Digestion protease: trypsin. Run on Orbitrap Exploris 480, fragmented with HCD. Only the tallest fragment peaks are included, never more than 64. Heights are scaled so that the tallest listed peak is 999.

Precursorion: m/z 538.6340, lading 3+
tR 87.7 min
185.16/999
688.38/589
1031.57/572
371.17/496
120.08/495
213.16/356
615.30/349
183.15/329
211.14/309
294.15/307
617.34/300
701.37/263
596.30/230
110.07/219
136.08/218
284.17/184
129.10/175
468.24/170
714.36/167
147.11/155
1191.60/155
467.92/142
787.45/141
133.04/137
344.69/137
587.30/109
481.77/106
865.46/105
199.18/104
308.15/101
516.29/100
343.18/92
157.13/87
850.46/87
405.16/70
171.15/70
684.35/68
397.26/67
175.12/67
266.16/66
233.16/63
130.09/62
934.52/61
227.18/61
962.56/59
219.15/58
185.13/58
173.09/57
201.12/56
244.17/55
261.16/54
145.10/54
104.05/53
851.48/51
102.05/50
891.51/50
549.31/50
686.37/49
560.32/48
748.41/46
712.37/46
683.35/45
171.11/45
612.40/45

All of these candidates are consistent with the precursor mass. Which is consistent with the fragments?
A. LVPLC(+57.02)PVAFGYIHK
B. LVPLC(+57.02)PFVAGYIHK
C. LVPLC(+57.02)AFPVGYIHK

B, i.e. LVPLC(+57.02)PFVAGYIHK.

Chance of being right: 0.99
Identified fragments:
mz,ion
185.16,a_2+
688.38,y_6+
1031.57,y_9+
371.17,int PLC(+57.02)
120.08,Imm-F
213.16,b_2+
615.30,int PLC(+57.02)PF
183.15,int PL-CO
211.14,int PL
617.34,y_5+
701.37,y_12++
596.30,y_10++
110.07,Imm-H
136.08,Imm-Y
284.17,y_2+
129.10,y_1-H2O+
714.36,int PLC(+57.02)PFV
147.11,y_1+
1191.60,y_10+
467.92,y_12+++
787.45,y_7+
133.04,Imm-C(cam)
344.69,y_6++
516.29,y_9++
405.16,int C(+57.02)PF
397.26,y_3+
266.16,y_2-H2O+
130.09,y_1-NH3+
934.52,y_8+
560.32,y_4+
171.11,int VA